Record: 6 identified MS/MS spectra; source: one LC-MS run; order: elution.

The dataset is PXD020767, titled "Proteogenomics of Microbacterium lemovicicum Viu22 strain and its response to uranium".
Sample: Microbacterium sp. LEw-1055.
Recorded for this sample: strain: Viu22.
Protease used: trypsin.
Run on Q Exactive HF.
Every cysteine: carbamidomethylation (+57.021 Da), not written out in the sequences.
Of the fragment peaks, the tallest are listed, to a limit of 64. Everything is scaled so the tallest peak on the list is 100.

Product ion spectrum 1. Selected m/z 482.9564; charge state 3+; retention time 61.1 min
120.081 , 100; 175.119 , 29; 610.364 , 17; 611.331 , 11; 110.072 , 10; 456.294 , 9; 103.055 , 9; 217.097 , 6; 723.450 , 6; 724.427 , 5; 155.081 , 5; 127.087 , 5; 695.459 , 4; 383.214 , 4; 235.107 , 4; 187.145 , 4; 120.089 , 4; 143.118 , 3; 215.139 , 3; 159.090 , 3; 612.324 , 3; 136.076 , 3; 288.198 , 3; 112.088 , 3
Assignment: RSLVPGLLEVAHR [99%]
Elemental formula: C64H111N21O17
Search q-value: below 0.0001
Precursor neutral mass: 1445.847 Da
Order not fixed by the main ion series: R1-V4, P5-G6, E9-V10, A11-H12
Peak identities:
110.07 imm. H
112.09 imm. R-NH3
175.12 y1
383.21 y3
456.29 b4
610.36 b6
611.33 y5
695.46 a7
723.45 b7

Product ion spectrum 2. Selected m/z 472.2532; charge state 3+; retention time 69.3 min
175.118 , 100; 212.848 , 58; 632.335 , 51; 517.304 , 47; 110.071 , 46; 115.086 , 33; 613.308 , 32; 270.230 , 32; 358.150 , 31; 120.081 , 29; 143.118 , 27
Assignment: HGYAIAAVDAALSR [90%]
Elemental formula: C62H99N19O19
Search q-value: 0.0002
Precursor neutral mass: 1413.738 Da
Order not fixed by the main ion series: H1-Y3, A4-A6, A7-V8, A10-S13
Peak identities:
110.07 imm. H
175.12 y1
358.15 b3
517.30 y5
613.31 b6
632.34 y6

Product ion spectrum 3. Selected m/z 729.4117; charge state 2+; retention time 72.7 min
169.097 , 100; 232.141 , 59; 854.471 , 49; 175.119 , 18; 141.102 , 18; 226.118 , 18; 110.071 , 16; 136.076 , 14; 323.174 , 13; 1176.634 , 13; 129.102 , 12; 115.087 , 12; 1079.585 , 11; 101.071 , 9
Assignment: PALPPQPLSPLDGR [90%]
Elemental formula: C66H108N18O19
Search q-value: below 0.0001
Precursor neutral mass: 1456.809 Da
Order not fixed by the main ion series: P1-A2, P5-Q6, P7-D12
Peak identities:
101.07 imm. Q
141.10 a2
169.10 b2
175.12 y1
226.12 int(PQ)
232.14 y2
323.17 int(PPQ)
854.47 y8
1079.59 y10
1176.63 y11

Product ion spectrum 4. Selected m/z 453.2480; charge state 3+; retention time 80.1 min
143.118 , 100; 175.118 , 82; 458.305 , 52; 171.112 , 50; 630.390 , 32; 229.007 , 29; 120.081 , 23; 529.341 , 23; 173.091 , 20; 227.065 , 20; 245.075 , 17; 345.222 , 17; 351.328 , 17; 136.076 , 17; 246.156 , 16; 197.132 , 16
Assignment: AVEDEAITALVAR [99%]
Elemental formula: C58H100N16O21
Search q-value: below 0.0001
Precursor neutral mass: 1356.722 Da
Order not fixed by the main ion series: A1-V2, E3-I7
Peak identities:
143.12 a2
171.11 b2
173.09 int(TA)
175.12 y1
227.07 int(ED-H2O)
245.08 int(ED)
246.16 y2
345.22 y3
458.31 y4
529.34 y5
630.39 y6

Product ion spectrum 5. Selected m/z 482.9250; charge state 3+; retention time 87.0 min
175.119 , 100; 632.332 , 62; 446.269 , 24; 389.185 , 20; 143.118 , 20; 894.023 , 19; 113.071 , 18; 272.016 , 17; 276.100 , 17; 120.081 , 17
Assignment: M[+15.9949]QILDVVDAASLR [90%]
Elemental formula: C61H107N17O21S
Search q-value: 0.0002
Precursor neutral mass: 1445.753 Da
Order not fixed by the main ion series: M1-Q2, L4-V7, D8-A9, A10-L12
Peak identities:
175.12 y1
276.10 b2
389.19 b3
446.27 y4
632.33 y6

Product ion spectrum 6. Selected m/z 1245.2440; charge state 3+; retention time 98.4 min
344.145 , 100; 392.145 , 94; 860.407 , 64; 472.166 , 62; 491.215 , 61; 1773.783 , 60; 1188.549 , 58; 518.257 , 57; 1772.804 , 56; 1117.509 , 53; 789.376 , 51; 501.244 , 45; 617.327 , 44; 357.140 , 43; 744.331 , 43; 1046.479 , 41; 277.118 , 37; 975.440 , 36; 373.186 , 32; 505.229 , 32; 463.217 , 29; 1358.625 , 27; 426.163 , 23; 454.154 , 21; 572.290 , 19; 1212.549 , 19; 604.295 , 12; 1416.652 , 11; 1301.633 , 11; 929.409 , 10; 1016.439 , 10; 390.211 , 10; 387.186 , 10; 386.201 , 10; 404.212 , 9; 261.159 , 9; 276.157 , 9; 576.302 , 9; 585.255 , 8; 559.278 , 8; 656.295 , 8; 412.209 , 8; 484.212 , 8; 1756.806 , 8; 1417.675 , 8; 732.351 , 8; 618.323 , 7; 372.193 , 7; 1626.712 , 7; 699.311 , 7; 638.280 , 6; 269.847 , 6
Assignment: VDEFIPQFQAGDGQSLTQPGSDDIAAADAGDVNQEK [90%]
Elemental formula: C158H241N43O62
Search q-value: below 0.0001
Precursor neutral mass: 3732.710 Da
Order not fixed by the main ion series: V1-E3, P6-Q18, P19-D22, E35-K36
Peak identities:
261.16 int(FI)
276.16 y2
277.12 int(EF)
344.15 b3
357.14 int(PGSD)
373.19 int(PQF)
386.20 y3-H2O
387.19 y3-NH3
392.15 int(DEF)
404.21 y3
463.22 a4
472.17 int(PGSDD)
491.22 b4
501.24 int(PQFQ)
505.23 int(DEFI)
518.26 y4
576.30 a5
585.26 int(PGSDDI)
604.30 b5
617.33 y5
732.35 y6
789.38 y7
860.41 y8
975.44 y9
1046.48 y10
1117.51 y11
1188.55 y12
1301.63 y13
1416.65 y14
1772.80 y18